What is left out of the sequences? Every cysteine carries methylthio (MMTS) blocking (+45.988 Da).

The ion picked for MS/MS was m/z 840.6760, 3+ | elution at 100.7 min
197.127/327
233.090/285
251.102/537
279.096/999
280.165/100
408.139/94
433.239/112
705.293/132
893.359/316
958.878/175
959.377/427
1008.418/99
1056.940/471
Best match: YDEPVMDFDESRPNENCTNAK, probability 90%
Modifications: only the fixed ones
Molecular formula: C103H154N28O40S3
Precursor error: +0.9 ppm
Intensity explained: 80%
Cleavages seen: 6 of 20
Source protein: Protein STE12 (STE12, P13574)
Protein positions: 410-430
Neutral mass: 2519.006 Da
Order not shown by the fragments: Y1-D2, D7-C17, T18-K21
Peak identities: 197.127 is int(PV) | 251.102 is a2 | 279.096 is b2 | 408.139 is b3 | 433.239 is y4 | 705.293 is int(PVMDFD) | 893.359 is y15²⁺ | 958.878 is y16²⁺ | 1008.418 is y17²⁺ | 1056.940 is y18²⁺

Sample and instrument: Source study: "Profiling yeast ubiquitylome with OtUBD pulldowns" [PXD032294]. The origin of the sample is Saccharomyces cerevisiae. Sample conditions: material: whole cell lysate, affinity pulldown eluate; medium: YPD; time: mid-exponential phase. The digest was prepared with trypsin. The instrument used was Q Exactive.